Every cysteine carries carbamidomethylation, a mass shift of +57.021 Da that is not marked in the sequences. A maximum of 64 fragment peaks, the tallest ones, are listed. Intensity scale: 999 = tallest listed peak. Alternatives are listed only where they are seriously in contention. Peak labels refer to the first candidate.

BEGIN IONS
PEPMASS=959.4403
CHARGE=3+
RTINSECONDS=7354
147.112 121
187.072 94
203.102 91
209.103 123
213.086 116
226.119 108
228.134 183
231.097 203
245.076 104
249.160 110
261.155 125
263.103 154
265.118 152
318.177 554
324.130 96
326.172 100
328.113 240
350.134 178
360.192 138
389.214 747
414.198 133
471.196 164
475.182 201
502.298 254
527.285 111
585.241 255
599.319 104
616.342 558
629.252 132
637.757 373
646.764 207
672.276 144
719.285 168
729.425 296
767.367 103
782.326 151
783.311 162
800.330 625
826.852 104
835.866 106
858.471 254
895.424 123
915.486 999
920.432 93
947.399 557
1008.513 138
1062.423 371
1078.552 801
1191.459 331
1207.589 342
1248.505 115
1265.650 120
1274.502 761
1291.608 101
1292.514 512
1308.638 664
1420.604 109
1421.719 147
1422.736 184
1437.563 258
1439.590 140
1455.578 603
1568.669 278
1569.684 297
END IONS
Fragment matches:
y1 +K	147.112
y2 +N	261.155
y3 +G	318.177
y4 +A	389.214
y5 +I	502.298
y6 +N	616.342
y7 +I	729.425
y8 +E	858.471
y9 +G	915.486
y10 +Y	1078.552
y11 +E	1207.589
y12 +T	1308.638
y13 +I	1421.719
b2 +HA	209.103
b3 +D	324.130
b4 +F	471.196
b5 +N	585.241
b6 +S	672.276
b7 +Q	800.330
b8 +F	947.399
b9 +D	1062.423
b10 +E	1191.459
b11 +T	1292.514
b11++	646.764
b12 +Y	1455.578
b13 +I	1568.669
y6-NH3	599.319
y12-NH3	1291.608
b7-H2O	782.326
b7-NH3	783.311
b11-H2O	1274.502
b11-H2O++	637.757
b12-H2O	1437.563
b12-H2O++	719.285
b14-NH3++	826.852
int(AD)	187.072
int(ET-CO)	203.102
int(ET-H2O)	213.086
int(IN)	228.134
int(ET)	231.097
int(DE)	245.076
int(DF)	263.103
int(TY)	265.118
int(EYG)	350.134
int(GEIN)	414.198
b13 M+1	1569.684
Possible identities:
- HADFNSQFDETYITEYGEINIAGNK, probability 99%
PTMs: none
Precursor error: +1.9 ppm
Explained intensity: 86%
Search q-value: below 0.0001
Source protein: Uncharacterized protein (Bd3697, Q6MH60)
Neutral mass: 2875.299 Da
Residues the ladder does not order: H1-A2

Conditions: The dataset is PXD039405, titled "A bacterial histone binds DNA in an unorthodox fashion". Conditions of this sample: organism: Bdellovibrio bacteriovorus; material: cells; extract: whole cell extract; method: Q Exactive, HCD, 120 min gradient. The protease used was trypsin. MS2 fragmentation method: HCD.